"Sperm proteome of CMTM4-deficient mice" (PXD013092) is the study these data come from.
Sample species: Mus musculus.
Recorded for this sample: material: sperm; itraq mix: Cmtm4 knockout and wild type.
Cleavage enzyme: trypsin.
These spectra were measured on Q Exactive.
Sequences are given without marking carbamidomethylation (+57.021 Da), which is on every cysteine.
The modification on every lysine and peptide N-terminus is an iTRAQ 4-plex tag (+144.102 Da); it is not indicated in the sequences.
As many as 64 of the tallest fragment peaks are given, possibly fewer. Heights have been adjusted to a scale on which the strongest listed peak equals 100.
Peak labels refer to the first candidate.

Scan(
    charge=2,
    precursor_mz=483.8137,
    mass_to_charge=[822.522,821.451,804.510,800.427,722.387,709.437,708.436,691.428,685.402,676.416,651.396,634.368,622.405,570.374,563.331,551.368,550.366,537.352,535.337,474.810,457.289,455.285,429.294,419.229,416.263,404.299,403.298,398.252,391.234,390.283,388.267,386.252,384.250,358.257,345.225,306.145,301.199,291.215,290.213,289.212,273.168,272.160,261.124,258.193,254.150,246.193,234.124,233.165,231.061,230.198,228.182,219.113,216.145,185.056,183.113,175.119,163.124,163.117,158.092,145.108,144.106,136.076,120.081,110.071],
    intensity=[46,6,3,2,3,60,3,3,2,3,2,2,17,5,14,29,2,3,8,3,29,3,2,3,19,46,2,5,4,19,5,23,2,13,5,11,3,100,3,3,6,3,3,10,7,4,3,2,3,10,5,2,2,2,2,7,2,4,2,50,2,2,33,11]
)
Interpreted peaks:
709.437: y_6
145.108: tag ion
551.368: b_4
416.263: y_3
230.198: a_1
258.193: b_1
175.119: y_1
398.252: y_3-H2O
474.810: precursor-H2O++
158.092: y_1-NH3
Ranked matches:
1) LPVPLQR - 50%
2) something unlisted - 50%